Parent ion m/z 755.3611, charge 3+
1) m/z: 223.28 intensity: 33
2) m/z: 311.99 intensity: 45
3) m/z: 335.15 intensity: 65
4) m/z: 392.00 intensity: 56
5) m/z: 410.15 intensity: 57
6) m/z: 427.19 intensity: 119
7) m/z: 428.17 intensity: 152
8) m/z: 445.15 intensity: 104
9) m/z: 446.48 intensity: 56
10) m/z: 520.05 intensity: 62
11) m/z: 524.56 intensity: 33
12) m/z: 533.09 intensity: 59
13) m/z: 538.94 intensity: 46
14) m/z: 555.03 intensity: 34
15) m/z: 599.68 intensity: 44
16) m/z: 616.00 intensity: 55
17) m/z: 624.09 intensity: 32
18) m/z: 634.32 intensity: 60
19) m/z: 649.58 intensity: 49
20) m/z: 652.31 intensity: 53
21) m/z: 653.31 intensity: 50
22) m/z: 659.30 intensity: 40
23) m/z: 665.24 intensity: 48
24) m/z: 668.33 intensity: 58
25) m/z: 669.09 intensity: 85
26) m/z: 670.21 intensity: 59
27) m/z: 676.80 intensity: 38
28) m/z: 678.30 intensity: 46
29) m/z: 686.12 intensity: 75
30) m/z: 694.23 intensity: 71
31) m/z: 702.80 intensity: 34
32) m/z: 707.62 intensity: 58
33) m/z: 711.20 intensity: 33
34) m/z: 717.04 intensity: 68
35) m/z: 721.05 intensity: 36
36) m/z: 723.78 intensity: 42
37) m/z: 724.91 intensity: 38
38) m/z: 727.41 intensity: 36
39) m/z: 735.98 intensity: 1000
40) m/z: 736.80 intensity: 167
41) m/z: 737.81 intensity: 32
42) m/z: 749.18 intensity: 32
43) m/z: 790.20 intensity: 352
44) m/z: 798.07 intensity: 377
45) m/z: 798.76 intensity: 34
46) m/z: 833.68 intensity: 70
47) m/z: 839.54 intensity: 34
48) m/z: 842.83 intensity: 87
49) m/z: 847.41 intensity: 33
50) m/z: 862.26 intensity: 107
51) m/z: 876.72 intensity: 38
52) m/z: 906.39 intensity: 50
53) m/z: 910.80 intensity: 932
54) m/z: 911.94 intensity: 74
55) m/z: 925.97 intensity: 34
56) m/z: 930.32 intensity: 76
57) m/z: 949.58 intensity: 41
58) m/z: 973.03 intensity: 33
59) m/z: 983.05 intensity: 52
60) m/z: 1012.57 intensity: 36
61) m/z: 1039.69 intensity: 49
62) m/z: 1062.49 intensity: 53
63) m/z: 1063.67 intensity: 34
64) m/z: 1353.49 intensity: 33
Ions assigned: y11 = 949.58, y12 = 1062.49, y16++ = 721.05, y18++ = 798.07, y20++ = 862.26, y24++ = 1039.69, b8-H2O = 652.31, y5-H2O or b5-H2O = 427.19, y5-NH3 or b5-NH3 = 428.17, y5 or b5 = 445.15, y21++ or b21++ = 910.80, y12 isotope = 1063.67
Sequence: GENGSPGAPGAP[+15.9949]GHP[+15.9949]GPPGPVGPSGK
Probability correct: 0.20
Other contenders: GENGSPGAP[+15.9949]GAPGHP[+15.9949]GPPGPVGPSGK [0.05]
Measured neutral mass: 2263.061 Da

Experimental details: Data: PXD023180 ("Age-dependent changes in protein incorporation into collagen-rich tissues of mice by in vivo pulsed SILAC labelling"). Source organism: Mus musculus. The sample: treatment: pulsed SILAC heavy lysine diet. Digestion protease: trypsin. These are CID spectra. Fragment masses are of low resolution, good to about 0.5 m/z.